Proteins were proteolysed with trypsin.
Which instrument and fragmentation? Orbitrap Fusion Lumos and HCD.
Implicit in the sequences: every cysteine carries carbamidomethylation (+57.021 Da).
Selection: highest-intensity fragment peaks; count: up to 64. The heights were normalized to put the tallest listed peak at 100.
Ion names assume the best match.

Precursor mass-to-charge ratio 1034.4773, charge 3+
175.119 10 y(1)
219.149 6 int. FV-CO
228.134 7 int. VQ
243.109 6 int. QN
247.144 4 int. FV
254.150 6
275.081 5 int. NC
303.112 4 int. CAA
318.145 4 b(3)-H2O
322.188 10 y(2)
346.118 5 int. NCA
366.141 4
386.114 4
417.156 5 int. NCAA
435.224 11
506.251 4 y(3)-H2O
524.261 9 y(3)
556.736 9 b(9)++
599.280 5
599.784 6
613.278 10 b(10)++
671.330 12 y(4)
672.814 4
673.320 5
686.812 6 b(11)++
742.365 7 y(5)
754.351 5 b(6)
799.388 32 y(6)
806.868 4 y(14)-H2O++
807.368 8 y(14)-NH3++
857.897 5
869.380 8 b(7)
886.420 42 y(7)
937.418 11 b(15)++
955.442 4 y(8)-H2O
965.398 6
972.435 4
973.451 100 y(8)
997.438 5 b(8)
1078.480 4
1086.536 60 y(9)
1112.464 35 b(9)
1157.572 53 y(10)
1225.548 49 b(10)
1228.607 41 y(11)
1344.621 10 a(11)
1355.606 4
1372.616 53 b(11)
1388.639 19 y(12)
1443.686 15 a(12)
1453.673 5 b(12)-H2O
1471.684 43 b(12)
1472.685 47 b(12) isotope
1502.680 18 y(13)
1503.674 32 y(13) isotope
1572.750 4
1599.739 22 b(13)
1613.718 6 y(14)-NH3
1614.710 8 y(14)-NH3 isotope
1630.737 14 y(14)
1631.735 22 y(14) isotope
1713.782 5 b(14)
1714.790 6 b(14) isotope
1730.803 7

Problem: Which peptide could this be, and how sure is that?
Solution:
- FSTFDRDQDLFVQNCAALSSGAFW[+15.9949]FR	fairly high

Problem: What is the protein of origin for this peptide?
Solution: Microfibril-associated glycoprotein 4 (MFAP4, P55083), residues 185 to 210.

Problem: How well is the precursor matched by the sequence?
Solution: Taking 1034.4785 as the calculated m/z, the error equals -1.2 ppm.

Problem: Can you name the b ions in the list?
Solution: b6, b7, b8, b9, b10, b11, b12, b13, b14 and b15.

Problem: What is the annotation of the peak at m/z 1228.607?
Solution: The ion y(11) accounts for m/z 1228.607: the last 11 residues (AALSSGAFWFR), charge 1+.